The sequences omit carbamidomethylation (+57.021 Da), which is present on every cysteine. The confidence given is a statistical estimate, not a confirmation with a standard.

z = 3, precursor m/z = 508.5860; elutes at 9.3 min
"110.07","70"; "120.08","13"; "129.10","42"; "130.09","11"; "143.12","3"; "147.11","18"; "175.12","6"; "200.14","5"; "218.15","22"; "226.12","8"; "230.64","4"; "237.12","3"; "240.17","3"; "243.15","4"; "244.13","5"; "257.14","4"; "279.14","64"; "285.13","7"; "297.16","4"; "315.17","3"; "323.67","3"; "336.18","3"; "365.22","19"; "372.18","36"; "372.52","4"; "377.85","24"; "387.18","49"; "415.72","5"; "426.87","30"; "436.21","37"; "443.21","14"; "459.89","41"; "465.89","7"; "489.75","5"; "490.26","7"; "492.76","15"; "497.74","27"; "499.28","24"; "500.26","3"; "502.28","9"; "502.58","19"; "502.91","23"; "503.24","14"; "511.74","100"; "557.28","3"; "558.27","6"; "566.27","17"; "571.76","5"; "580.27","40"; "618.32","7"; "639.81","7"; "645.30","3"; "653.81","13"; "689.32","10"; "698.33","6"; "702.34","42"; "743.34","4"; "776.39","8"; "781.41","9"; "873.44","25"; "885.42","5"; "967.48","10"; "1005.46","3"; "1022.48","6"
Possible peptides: no confident match
Measured neutral mass: 1522.736 Da

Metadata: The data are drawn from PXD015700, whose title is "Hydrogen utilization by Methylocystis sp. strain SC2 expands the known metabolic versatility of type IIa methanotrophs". The specimen is from Methylocystis hydrogenophila. Sample conditions: strain: SC2; material: cells. Digested with trypsin. Data were collected on Q Exactive.